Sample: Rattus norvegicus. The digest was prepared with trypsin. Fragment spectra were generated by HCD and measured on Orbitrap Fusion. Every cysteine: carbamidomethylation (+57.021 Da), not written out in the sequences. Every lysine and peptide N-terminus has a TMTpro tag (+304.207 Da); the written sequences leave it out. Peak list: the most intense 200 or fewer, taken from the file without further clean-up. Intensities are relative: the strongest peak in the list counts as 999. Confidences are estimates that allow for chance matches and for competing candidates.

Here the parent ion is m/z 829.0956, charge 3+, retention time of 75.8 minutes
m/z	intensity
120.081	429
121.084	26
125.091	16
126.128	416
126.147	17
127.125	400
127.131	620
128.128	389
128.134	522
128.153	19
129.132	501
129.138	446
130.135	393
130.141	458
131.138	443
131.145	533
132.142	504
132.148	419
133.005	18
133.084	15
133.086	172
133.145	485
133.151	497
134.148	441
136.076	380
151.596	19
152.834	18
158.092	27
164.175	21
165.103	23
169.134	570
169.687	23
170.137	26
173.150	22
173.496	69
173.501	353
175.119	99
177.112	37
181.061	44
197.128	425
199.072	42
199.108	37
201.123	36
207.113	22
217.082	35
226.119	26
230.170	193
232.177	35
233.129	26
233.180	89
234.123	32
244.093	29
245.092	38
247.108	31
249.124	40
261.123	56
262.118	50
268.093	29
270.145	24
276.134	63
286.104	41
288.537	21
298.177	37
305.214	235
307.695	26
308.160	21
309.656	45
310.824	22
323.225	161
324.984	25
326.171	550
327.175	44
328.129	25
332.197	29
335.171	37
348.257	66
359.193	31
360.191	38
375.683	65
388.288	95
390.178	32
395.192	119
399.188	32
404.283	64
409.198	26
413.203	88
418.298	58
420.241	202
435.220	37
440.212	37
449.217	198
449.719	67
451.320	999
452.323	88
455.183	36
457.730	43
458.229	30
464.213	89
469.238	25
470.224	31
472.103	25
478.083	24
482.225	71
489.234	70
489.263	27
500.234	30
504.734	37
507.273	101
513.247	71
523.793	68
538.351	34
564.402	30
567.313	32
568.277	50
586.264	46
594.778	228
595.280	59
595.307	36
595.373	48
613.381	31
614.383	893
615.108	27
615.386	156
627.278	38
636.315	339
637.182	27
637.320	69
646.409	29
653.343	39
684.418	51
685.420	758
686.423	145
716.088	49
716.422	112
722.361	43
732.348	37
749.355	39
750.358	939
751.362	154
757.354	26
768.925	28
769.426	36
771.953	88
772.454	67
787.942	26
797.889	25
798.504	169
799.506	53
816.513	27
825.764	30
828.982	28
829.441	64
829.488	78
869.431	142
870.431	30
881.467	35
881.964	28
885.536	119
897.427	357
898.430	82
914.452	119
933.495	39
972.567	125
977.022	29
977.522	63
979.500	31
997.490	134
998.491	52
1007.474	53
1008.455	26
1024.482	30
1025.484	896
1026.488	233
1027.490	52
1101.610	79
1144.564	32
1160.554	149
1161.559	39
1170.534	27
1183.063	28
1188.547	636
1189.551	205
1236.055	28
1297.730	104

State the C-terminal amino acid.
Lysine, written K.

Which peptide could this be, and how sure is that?
DSENFQYPVESSLAYK
Match confidence: 99%
Not ruled out: none in contention

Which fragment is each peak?
120.081,Imm-F
121.084,Imm-F iso1
126.128,tag reporter
127.125,tag reporter
127.131,tag reporter
128.128,tag reporter
128.134,tag reporter
129.132,tag reporter
129.138,tag reporter
130.135,tag reporter
130.141,tag reporter
131.138,tag reporter
131.145,tag reporter
132.142,tag reporter
132.148,tag reporter
133.145,tag reporter
133.151,tag reporter
134.148,tag reporter
136.076,Imm-Y
169.134,PV-CO internal
170.137,PV-CO internal iso1
197.128,PV internal
199.072,SE-H2O internal
201.123,SL internal
217.082,SE internal
233.129,YP-CO internal
234.123,NF-CO internal
244.093,EN internal
261.123,YP internal
262.118,NF internal
276.134,FQ internal
305.214,whole tag
307.695,y2++
308.160,PVE-H2O internal
326.171,PVE internal
327.175,PVE internal iso1
359.193,SSLA internal
360.191,YPV internal
390.178,NFQ internal
413.203,PVES internal
420.241,b1
435.220,SLAY internal
451.320,y1
452.323,y1 iso1
489.234,YPVE internal
489.263,b2-H2O
500.234,PVESS internal
507.273,b2
614.383,y2
615.386,y2 iso1
636.315,b3
637.320,b3 iso1
685.420,y3
686.423,y3 iso1
722.361,a4
732.348,b4-H2O
750.358,b4
751.362,b4 iso1
798.504,y4
799.506,y4 iso1
869.431,a5
870.431,a5 iso1
885.536,y5
897.427,b5
898.430,b5 iso1
972.567,y6
997.490,a6
998.491,a6 iso1
1007.474,b6-H2O
1008.455,b6-NH3
1025.484,b6
1026.488,b6 iso1
1027.490,b6 iso2
1101.610,y7
1160.554,a7
1161.559,a7 iso1
1170.534,b7-H2O
1188.547,b7
1189.551,b7 iso1
1297.730,y9

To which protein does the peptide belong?
NAD(P)H dehydrogenase [quinone] 1 (Nqo1, P05982), residues 62 to 77.

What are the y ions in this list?
y1, y2, y3, y4, y5, y6, y7 and y9.